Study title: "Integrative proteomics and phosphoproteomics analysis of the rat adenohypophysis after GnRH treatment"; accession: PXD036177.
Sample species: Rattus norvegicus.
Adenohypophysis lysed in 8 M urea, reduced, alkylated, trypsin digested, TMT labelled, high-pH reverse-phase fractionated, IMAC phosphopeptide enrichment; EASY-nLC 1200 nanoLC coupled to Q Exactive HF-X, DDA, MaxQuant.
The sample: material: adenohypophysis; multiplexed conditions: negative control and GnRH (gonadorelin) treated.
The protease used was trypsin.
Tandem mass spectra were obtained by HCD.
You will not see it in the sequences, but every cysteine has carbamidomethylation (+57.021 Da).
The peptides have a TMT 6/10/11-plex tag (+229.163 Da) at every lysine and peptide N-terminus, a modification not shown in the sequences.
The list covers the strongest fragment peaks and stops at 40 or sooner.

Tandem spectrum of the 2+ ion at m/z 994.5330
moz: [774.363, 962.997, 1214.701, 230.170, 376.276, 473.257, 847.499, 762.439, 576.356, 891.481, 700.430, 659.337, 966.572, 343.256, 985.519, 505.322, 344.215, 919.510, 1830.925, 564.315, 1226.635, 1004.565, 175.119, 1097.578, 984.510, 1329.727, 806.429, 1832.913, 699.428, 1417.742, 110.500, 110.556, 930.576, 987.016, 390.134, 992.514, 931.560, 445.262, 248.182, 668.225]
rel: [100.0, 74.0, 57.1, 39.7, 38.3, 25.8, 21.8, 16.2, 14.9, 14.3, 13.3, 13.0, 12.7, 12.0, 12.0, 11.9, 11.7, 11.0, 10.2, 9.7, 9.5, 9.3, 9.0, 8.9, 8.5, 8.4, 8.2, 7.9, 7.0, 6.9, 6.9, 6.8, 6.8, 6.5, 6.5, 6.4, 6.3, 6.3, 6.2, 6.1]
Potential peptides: {"NEWDPIIEWAEK": "near certain, 99%"}
Modified residues: only the fixed ones | Formula: C87[13C]8H140N18[15N]2O26 | Monoisotopic mass: 1987.0457 Da | Cleavages seen: 10 of 11 | Measured neutral mass: 1987.051 Da | Order not shown by the fragments: P5-I6
Peak assignments: 376.276 = y1 +K, 505.322 = y2 +E, 576.356 = y3 +A, 762.439 = y4 +W, 891.481 = y5 +E, 1004.565 = y6 +I, 1214.701 = y8 +PI, 1329.727 = y9 +D, 344.215 = b1 +N, 473.257 = b2 +E, 659.337 = b3 +W, 774.363 = b4 +D, 984.510 = b6 +PI, 1097.578 = b7 +I, 1226.635 = b8 +E, 445.262 = a2, 985.519 = parent-H2O++, 230.170 = cleaved tag